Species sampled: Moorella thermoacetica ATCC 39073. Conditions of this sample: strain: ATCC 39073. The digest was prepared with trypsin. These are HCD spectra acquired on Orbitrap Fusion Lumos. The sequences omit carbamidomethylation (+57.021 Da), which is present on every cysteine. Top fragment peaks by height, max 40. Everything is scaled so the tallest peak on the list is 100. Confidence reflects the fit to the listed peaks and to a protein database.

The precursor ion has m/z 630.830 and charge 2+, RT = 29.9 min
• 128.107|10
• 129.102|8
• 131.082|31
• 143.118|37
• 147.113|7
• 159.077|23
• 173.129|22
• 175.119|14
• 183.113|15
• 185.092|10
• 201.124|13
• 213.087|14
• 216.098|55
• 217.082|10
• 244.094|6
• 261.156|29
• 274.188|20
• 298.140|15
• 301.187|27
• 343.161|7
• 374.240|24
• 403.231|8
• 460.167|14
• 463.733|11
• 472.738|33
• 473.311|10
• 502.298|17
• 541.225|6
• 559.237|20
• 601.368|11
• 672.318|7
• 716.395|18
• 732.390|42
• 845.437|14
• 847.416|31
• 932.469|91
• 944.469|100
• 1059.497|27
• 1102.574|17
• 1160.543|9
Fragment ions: y1 at 147.113 | y2 at 261.156 | y3 at 374.240 | y4 at 473.311 | y5 at 601.368 | y6 at 716.395 | y7 at 845.437 | y8 at 932.469 | y10 at 1102.574 | b2 at 159.077 | b3 at 216.098 | y1-H2O at 129.102 | a2 at 131.082 | int DQV at 343.161 | int SEDQ at 460.167
Likeliest peptide: SAGISEDQVINK [high, 90%]
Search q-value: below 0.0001 | Order not shown by the fragments: S1-A2
Another precursor seems to contribute: VTDPDTEVEVR [z=2] - y1 at 175.119 | b2 at 201.124 | y2 at 274.188 | y3 at 403.231 | y4 at 502.298 | y6 at 732.390 | y7 at 847.416 | y8 at 944.469 | y9 at 1059.497 | y10 at 1160.543